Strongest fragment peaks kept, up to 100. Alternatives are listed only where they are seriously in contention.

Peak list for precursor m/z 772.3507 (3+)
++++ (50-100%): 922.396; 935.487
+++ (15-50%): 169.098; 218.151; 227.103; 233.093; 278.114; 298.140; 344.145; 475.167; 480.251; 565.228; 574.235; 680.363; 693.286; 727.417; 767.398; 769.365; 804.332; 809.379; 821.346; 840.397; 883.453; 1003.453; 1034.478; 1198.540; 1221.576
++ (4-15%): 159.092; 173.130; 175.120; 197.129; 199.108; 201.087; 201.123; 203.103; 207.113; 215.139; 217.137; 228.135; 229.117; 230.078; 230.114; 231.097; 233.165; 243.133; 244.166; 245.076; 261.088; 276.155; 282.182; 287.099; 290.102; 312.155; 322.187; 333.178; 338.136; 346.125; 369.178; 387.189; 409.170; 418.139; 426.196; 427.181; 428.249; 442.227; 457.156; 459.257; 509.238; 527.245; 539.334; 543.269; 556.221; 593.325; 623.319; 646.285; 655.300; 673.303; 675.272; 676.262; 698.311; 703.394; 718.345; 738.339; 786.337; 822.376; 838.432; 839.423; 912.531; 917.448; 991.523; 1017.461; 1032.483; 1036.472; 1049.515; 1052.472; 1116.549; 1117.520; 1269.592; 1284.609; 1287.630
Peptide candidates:
1) YNPEAAGTLEAYLTQQC[Carbamidomethyl]EEK: 90%
Modifications: carbamidomethylation on C17; Share of listed intensity explained: 30%; Backbone bonds with an ion: 11 of 19; Protein: Eukaryotic translation initiation factor 3 subunit K (SMACR_06053, A0A8S8ZHC4); Location: 23-42; Protein's organism: Sordaria macrospora; Observed mass: 2314.030 Da
Interpreted peaks: [(922.396, "y7"), (298.140, "internal PEA"), (278.114, "b2"), (565.228, "y4"), (1198.540, "y9"), (693.286, "y5"), (821.346, "y6"), (804.332, "y6-NH3"), (261.088, "b2-NH3"), (1017.461, "y8-H2O"), (786.337, "b8-H2O"), (276.155, "y2"), (203.103, "y3²⁺"), (676.262, "y5-NH3"), (1117.520, "b11"), (369.178, "internal PEAA"), (509.238, "y8-H2O²⁺"), (917.448, "b9"), (338.136, "y5-H2O²⁺"), (1269.592, "y10"), (675.272, "y5-H2O"), (426.196, "internal PEAAG"), (646.285, "b6"), (527.245, "internal PEAAGT"), (230.114, "internal AGT"), (387.189, "y3-H2O"), (418.139, "internal QC[Carbamidomethyl]E")]

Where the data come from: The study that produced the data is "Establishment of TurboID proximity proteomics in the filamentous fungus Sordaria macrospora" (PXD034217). Derived from Sordaria macrospora. Digestion: trypsin. Instrument of acquisition: Q Exactive HF. Multiply charged fragments may be listed at their singly charged m/z, since the data were charge-deconvoluted.